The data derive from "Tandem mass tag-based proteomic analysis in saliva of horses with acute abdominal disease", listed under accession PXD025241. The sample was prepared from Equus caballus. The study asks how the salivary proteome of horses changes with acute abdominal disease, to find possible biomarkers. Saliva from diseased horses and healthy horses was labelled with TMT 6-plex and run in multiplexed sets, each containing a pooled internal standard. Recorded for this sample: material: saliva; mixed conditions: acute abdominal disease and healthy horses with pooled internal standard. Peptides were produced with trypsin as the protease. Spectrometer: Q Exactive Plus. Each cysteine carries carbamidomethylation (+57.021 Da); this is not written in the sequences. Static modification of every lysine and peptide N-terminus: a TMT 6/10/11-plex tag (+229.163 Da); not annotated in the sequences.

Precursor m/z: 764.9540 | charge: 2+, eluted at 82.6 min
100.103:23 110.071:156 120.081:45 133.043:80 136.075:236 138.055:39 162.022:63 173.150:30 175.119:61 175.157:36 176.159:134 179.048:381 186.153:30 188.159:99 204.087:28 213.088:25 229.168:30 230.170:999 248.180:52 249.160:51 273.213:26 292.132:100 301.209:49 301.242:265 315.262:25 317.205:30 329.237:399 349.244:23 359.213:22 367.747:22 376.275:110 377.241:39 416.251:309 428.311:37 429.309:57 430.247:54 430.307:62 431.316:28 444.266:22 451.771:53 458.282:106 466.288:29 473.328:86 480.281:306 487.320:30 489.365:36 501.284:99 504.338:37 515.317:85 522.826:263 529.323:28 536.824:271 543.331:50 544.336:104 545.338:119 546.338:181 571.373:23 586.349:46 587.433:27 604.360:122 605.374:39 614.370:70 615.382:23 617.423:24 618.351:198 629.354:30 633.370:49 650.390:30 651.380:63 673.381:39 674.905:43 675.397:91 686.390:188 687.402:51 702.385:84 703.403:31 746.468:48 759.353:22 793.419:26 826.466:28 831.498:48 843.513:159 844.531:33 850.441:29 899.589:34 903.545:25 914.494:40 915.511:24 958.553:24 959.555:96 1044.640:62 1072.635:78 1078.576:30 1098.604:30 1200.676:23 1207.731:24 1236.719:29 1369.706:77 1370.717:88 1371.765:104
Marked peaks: y1 +K (376.275); y2 +Q (504.338); y3 +I (617.423); y4 +E (746.468); y5 +P (843.513); y6 +D (958.553); y8 +EI (1200.676); b1 +V (329.237); b2 +E (458.282); b3 +I (571.373); b4 +D (686.390); y2-NH3 (487.320); a1 (301.242); whole tag (230.170)
Proposed peptide: VEIDPEIQK - about even, 50%; else VELDPEIQK - about even, 50%
Observed mass: 1527.893 Da